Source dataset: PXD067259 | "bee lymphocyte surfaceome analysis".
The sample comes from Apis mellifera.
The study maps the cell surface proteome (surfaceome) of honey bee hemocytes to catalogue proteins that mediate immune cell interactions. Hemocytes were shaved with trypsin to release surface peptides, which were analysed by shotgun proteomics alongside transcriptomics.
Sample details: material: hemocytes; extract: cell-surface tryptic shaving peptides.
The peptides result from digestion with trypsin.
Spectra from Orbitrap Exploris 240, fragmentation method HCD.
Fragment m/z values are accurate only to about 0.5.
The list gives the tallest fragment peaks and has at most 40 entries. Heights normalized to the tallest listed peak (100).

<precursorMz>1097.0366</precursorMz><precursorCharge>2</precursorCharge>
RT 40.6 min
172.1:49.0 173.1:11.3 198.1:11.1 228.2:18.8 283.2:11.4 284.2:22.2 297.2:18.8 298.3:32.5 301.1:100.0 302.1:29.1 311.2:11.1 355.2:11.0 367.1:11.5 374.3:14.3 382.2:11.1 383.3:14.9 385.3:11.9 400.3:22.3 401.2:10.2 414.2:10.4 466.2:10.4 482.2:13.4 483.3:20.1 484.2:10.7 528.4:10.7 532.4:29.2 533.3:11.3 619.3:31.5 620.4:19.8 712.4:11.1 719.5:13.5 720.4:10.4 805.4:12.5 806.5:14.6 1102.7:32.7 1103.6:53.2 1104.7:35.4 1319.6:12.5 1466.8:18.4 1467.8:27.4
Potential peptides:
- NGEVQSIFTDPAESVSSANLK, probability 0.90
Modified residues: none | Precursor error: -0.5 ppm | Matched intensity: 45% | Backbone bonds with an ion: 9 of 20 | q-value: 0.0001 | Protein: Microsomal triglyceride transfer protein large subunit (551250, A0A7M7R9P8) | Species: Apis mellifera
Fragment assignments: 172.1 b2, 283.2 b3-H2O, 284.2 b3-NH3, 301.1 b3, 374.3 y3, 382.2 b4-H2O, 383.3 b4-NH3, 400.3 b4, 528.4 b5, 532.4 y5, 533.3 y5 iso1, 619.3 y6, 805.4 y8, 1102.7 y11